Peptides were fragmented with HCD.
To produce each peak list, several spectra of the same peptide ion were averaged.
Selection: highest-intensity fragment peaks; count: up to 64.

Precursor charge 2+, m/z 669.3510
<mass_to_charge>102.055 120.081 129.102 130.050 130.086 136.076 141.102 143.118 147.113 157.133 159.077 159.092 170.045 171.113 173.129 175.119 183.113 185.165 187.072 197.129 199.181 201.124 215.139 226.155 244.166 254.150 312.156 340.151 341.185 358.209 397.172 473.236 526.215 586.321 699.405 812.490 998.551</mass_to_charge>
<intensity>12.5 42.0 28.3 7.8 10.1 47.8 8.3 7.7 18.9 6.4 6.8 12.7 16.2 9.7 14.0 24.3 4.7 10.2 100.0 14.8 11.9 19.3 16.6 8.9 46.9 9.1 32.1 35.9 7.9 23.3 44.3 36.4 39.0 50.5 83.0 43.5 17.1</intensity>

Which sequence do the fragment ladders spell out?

Precursor m/z = 669.3510, charge = 2+, neutral mass = 1336.687 Da.

In the y series, reading runs from the C-terminus and begins at water plus a proton (19.018):
y1 147.113: +128.095 = K
y2 244.166: +97.053 = P
y3 358.209: +114.043 = N
y4 473.236: +115.027 = D
y5 586.321: +113.085 = L/I
y6 699.405: +113.084 = L/I
y7 812.490: +113.085 = L/I
y 998.551: +186.061 = a gap that fits W, or A + D, or E + G (order open)
Delta (MH+ - last y): 339.14 = residues left unassigned

From the N-terminus, the b series, with one proton (1.007) as its origin:
b 340.151: +339.144 = residues left unassigned
b 397.172: +57.021 = G
b 526.215: +129.043 = E

The steps fix [339.144 Da]GELLLDNPK, where a mass stands for residues that they leave open. Mass does not tell L from I, so L stands for either.

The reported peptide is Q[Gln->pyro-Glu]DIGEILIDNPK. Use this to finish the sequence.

The gap of 339.144 is Q[Gln->pyro-Glu]DI, calculated 339.143.
Its calculated mass is 1336.687 Da, and the precursor gives 1336.687.

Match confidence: secure, 99%
Fragment annotation: internal GE (187.072), y6 (699.405), y5 (586.321), y2 (244.166), b4 (397.172), y7 (812.490), b5 (526.215), y4 (473.236), b3 (340.151), a3 (312.156), y1-H2O (129.102), y3 (358.209), y1 (147.113), y9 (998.551), immonium E (102.055), y1-NH3 (130.086), internal IG (171.113), y2-H2O (226.155), y3-NH3 (341.185), internal IG-CO (143.118), internal GE-CO (159.077)